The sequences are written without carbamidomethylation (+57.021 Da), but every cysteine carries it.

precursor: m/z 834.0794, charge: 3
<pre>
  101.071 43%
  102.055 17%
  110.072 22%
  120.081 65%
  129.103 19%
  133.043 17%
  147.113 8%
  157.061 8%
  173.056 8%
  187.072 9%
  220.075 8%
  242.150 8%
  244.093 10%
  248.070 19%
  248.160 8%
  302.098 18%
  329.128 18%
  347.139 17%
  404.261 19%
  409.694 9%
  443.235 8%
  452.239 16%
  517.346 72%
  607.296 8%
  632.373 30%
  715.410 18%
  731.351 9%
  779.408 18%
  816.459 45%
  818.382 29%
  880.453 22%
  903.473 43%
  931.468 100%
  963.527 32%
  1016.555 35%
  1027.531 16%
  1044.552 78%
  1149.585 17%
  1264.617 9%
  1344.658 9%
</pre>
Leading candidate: CSVIRDSLLQDGEFTM(ox)DLRTK [0.99]
Precursor mass error: +2.6 ppm
Intensity explained: 94%
Bonds covered: 16 of 20
From protein: Profilin-1 (Pfn1, P62962)
Location: 71-91
Taxon: Mus musculus
Order not fixed by the main ion series: C1-S2, I4-D6, Q10-D11
What each peak is: {"147.113": "y1", "248.160": "y2", "404.261": "y3", "517.346": "y4", "632.373": "y5", "779.408": "y6", "880.453": "y7", "1027.531": "y8", "607.296": "y10(2+)", "248.070": "b2", "347.139": "b3", "731.351": "b6", "818.382": "b7", "409.694": "b7(2+)", "931.468": "b8", "1044.552": "b9", "1344.658": "b12", "129.103": "y1-H2O", "715.410": "y6-CH4SO", "816.459": "y7-CH4SO", "963.527": "y8-CH4SO", "1149.585": "y10-CH4SO", "1264.617": "y11-CH4SO", "329.128": "b3-H2O", "133.043": "a1", "220.075": "a2", "903.473": "a8", "1016.555": "a9", "173.056": "int(DG)", "187.072": "int(GE)", "242.150": "int(LQ)", "244.093": "int(QD)", "302.098": "int(DGE)", "101.071": "Q immonium", "102.055": "E immonium", "120.081": "F immonium"}

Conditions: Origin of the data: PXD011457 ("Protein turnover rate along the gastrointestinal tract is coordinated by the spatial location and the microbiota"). Sample source (organism): Mus musculus. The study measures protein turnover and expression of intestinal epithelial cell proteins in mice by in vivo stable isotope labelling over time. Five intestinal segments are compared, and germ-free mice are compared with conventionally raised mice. Recorded for this sample: fraction: SAX fraction pH 3. The enzyme used for digestion was trypsin. Fragmentation type: HCD.